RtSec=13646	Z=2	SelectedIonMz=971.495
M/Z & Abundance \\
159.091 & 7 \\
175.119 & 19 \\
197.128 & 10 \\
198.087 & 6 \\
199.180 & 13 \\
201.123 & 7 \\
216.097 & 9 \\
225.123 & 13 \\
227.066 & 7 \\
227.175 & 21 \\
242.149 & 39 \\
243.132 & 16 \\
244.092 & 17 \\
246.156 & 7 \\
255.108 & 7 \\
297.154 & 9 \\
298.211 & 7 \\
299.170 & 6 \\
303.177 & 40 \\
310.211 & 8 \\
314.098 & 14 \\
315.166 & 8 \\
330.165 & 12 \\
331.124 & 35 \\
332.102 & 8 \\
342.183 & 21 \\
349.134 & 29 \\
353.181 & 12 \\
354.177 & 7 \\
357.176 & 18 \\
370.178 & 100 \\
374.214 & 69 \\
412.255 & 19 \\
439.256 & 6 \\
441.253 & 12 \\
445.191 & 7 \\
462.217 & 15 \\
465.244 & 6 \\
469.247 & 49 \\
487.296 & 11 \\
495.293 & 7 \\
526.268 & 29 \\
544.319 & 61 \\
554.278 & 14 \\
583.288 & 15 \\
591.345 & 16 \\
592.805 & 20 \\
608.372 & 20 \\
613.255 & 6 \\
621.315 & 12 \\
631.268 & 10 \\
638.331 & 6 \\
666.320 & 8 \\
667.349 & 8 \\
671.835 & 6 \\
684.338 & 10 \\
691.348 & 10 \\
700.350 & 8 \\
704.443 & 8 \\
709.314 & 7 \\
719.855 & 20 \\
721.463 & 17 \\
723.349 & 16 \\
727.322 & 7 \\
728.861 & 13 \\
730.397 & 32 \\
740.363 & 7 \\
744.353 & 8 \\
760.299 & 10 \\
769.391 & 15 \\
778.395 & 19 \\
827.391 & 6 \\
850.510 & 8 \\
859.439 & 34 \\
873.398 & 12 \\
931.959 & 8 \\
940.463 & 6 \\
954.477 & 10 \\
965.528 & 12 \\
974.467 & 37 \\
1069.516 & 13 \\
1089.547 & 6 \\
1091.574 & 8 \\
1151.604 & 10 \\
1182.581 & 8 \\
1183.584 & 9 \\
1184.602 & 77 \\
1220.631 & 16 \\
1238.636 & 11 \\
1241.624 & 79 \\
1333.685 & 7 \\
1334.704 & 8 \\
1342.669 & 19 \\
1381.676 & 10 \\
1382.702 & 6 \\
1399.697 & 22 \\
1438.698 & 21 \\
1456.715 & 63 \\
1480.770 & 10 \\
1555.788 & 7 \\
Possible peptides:
  LLANPVIEDWSLELQDS	99%
Modifications: none
Chemical formula: C87H136N20O30
Theoretical neutral mass: 1940.9731 Da
Observed mass: 1940.975 Da
Interpreted peaks:
- 159.09: Imm-W
- 199.18: a2
- 227.18: b2
- 298.21: b3
- 331.12: y3-H2O
- 349.13: y3
- 412.26: b4
- 445.19: y4-NH3
- 462.22: y4
- 591.35: b6-NH3
- 608.37: b6
- 721.46: b7
- 965.53: b9
- 1151.60: b10
- 1220.63: b11-H2O
- 1238.64: b11
- 1334.70: b12-NH3
- 1480.77: b13

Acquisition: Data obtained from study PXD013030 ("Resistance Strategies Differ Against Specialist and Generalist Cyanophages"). Sample details: organism: Synechococcus; treatment: uninfected. enzyme=trypsin. The peptide ions were fragmented by HCD; the mass spectrometer was Q Exactive.